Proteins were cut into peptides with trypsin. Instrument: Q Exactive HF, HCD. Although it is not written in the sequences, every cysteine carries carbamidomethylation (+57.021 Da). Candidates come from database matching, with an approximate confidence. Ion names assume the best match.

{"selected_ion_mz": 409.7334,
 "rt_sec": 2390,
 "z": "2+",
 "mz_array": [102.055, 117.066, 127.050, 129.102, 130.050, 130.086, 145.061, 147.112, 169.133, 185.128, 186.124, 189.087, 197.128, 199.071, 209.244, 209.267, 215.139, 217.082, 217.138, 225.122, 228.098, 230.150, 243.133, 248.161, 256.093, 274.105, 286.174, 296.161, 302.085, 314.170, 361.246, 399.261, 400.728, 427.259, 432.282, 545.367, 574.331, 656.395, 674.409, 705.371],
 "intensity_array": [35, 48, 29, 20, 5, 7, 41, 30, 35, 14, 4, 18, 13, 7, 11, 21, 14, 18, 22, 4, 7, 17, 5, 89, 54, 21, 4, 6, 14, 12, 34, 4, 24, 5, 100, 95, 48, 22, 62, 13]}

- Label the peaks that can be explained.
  {"immonium E": 102.06, "a2": 117.07, "b2-H2O": 127.05, "y1-H2O": 129.10, "y1-NH3": 130.09, "b2": 145.06, "y1": 147.11, "int(IA)": 185.13, "int(SE-CO)": 189.09, "int(LT-H2O)": 197.13, "int(SE-H2O)": 199.07, "int(LT)": 215.14, "int(SE)": 217.08, "int(EI-H2O)": 225.12, "y2-H2O": 230.15, "int(EI)": 243.13, "y2": 248.16, "b3-H2O": 256.09, "b3": 274.11, "int(ALT)": 286.17, "int(EIA-H2O)": 296.16, "int(EIA)": 314.17, "y3": 361.25, "int(IALT)": 399.26, "p-H2O++": 400.73, "int(EIAL)": 427.26, "y4": 432.28, "y5": 545.37, "y6-H2O": 656.40, "y6": 674.41}

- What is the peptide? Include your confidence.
  GSEIALTK, probability 99%

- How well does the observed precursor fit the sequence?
  The theoretical value, m/z 409.7345, yields a relative error of -2.8 ppm.